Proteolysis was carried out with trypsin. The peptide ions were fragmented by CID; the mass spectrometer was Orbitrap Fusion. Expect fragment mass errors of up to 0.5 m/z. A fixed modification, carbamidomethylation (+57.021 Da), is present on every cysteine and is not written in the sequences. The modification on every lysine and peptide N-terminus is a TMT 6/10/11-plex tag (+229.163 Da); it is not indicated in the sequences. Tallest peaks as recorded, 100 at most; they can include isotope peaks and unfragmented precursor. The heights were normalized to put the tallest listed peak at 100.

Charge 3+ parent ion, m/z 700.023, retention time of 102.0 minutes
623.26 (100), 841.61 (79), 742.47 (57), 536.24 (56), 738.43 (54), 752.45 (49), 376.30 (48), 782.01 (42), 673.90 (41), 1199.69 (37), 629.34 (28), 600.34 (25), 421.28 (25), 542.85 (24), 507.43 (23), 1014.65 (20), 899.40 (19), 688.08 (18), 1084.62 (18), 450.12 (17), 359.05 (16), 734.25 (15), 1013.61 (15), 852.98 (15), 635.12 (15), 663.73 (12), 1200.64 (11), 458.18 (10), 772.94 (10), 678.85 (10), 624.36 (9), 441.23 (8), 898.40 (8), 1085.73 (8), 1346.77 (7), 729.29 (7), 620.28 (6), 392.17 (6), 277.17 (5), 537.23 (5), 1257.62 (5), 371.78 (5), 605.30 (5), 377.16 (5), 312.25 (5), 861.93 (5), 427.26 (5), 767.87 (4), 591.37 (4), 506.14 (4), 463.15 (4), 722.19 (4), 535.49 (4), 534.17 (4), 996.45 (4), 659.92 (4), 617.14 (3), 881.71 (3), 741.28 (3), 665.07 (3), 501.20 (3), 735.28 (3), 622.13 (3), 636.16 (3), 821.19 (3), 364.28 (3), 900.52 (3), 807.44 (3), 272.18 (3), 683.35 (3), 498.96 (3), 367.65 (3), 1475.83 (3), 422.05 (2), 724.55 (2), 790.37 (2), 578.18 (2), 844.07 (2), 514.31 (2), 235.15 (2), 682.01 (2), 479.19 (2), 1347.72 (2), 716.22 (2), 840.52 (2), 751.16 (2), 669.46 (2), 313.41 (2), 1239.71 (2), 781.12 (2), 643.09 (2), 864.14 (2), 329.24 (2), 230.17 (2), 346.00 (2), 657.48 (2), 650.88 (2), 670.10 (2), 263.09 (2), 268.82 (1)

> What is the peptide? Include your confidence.
VGDQIVGDADFESCK (99%)

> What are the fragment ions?
623.26 [y3] | 841.61 [b6] | 742.47 [b5] | 536.24 [y2] | 738.43 [b12^2] | 752.45 [y4] | 376.30 [y1] | 782.01 [b13^2] | 673.90 [b11^2] | 1199.69 [b10] | 629.34 [b4 or y9^2] | 600.34 [b10^2] | 421.28 [b6^2] | 542.85 [b9^2] | 507.43 [b8^2] | 1014.65 [y6] | 899.40 [y5] | 1084.62 [b9] | 450.12 [b7^2 or y5^2] | 1013.61 [b8] | 852.98 [b14-18^2] | 772.94 [b13-18^2] | 678.85 [y10^2] | 624.36 [y3 M+1] | 1085.73 [b9 M+1] | 1346.77 [b11] | 537.23 [y2 M+1] | 1257.62 [y9] | 605.30 [y3-18] | 377.16 [y1 M+1] | 312.25 [y3^2] | 861.93 [b14^2] | 591.37 [b10-18^2] | 900.52 [y5 M+1] | 1475.83 [b12] | 724.55 [b5-18] | 1347.72 [b11 M+1] | 329.24 [b1]